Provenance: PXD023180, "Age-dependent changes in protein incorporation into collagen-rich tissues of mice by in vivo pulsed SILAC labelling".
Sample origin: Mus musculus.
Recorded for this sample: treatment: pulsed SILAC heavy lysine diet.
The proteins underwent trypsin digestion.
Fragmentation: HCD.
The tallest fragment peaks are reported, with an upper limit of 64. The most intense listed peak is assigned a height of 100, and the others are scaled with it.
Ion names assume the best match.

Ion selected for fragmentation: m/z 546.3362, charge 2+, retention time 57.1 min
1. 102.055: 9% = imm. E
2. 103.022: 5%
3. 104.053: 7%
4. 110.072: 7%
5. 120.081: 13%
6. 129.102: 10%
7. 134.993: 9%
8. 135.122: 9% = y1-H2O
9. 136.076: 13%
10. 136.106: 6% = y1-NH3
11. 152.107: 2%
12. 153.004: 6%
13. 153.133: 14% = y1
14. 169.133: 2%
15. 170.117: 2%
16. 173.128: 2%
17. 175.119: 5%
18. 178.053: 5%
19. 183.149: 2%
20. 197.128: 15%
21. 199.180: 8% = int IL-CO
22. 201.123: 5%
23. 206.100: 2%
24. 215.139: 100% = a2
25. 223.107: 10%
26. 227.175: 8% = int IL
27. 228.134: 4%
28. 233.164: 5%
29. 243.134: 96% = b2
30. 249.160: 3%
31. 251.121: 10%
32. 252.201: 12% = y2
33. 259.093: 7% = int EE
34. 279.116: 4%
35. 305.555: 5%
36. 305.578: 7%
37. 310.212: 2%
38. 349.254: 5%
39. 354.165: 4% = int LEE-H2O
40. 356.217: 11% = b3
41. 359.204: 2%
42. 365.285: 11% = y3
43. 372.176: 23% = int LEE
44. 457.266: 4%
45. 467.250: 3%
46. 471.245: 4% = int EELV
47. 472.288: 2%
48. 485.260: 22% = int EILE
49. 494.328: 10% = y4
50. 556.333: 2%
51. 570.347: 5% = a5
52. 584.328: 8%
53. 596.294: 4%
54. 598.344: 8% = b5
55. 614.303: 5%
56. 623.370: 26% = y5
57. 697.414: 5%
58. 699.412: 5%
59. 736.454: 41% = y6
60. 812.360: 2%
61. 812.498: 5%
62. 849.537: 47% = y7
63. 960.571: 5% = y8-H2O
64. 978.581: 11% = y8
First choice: LEILEELVK[+6.0201], probability 99%
Modifications: a heavy SILAC label on K9
Calculated monoisotopic mass: 1090.6581 Da
Precursor mass error: -0.2 ppm